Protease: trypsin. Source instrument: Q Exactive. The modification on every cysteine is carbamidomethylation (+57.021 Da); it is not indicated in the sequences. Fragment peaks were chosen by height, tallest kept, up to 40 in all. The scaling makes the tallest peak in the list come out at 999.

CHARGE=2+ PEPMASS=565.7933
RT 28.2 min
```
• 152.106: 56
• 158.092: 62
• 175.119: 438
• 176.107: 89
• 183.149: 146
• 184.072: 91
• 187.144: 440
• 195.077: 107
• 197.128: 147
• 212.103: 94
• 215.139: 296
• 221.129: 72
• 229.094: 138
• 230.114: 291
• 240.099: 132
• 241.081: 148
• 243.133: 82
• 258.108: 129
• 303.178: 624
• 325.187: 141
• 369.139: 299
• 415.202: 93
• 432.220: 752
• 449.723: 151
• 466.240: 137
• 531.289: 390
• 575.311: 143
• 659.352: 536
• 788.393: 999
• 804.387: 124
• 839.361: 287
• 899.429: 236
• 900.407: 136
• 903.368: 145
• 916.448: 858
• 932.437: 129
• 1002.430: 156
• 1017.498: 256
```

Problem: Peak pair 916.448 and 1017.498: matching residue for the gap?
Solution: It works out to 101.050, which fits threonine (T) (residue mass 101.048).

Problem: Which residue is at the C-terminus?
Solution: Residue: arginine (R).

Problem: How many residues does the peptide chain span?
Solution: It contains 9 residues.

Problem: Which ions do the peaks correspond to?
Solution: y6 (788.393) | y7 (916.448) | y3 (432.220) | y2 (303.178) | y5 (659.352) | a2 (187.144) | y1 (175.119) | y4 (531.289) | b2 (215.139) | int. TQ (230.114) | y8 (1017.498) | y7-NH3 (899.429) | y7-H2O++ (449.723) | b2-H2O (197.128) | b3-H2O (325.187) | int. QE-H2O (240.099) | int. QE (258.108) | int. TQ-H2O (212.103) | y1-NH3 (158.092)

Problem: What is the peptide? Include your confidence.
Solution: LTQEQVEQR
Confidence in the match: 0.99

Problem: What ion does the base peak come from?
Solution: What appears at m/z 788.393 is y6, namely the last 6 residues (EQVEQR), charge 1+.